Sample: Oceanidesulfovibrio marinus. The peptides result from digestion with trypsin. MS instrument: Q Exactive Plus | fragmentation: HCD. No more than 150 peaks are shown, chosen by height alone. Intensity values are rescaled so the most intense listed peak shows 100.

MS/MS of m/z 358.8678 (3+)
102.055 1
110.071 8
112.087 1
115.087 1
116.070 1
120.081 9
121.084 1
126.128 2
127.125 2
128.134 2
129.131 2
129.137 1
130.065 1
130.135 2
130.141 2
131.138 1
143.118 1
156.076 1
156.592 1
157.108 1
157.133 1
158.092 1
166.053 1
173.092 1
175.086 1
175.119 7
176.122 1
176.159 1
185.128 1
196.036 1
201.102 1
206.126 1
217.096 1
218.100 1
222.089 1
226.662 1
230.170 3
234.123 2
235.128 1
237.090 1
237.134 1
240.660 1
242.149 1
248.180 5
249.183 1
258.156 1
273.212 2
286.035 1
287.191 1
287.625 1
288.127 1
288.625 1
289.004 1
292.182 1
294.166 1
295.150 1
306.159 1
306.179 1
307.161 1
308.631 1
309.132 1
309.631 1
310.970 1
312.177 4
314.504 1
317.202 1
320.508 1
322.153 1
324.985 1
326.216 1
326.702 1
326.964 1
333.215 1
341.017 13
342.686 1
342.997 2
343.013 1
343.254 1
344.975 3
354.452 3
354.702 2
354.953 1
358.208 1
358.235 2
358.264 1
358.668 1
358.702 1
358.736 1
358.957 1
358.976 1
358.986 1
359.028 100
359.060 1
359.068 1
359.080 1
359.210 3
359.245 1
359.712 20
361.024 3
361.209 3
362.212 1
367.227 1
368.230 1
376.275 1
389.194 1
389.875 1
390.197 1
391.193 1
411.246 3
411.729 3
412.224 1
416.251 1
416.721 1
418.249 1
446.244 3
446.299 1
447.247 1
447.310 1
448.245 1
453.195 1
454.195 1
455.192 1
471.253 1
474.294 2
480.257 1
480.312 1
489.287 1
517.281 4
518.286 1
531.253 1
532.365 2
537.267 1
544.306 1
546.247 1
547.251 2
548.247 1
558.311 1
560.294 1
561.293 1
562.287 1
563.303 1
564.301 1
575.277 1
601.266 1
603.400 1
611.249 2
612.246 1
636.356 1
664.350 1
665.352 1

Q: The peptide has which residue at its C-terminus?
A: Arginine, symbol R.

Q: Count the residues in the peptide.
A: The peptide has 7 residues.

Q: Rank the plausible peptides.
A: (+229.16)-SEAFVHR (prob. 98%)

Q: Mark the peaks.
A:
immonium E 102.055
immonium H 110.071
immonium R-NH3 112.087
immonium F 120.081
immonium F isotope 121.084
reporter ion 126.128
reporter ion 127.125
reporter ion 128.134
reporter ion 129.131
reporter ion 129.137
reporter ion 130.135
reporter ion 130.141
reporter ion 131.138
y2 2+ 156.592
y1-H2O 157.108
y1-NH3 158.092
y1 175.119
y1 isotope 176.122
y3 2+ 206.126
tag ion 230.170
y2-H2O 294.166
y2-NH3 295.150
y2 312.177
b1 317.202
y3 411.246
a2 418.249
b2 446.244
b2 isotope 447.247
a3 489.287
b3 517.281
b3 isotope 518.286
y4 558.311
a4 636.356
b4 664.350
b4 isotope 665.352

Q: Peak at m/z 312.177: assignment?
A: The annotation at m/z 312.177 is y2, which stands for the last 2 residues (HR), charge 1+.

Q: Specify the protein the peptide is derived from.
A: mannose-1-phosphate guanylyltransferase (E8L03_01180, A0ABX6NCU4), residues 354 to 360; the same sequence is also encoded elsewhere (other genes: 1).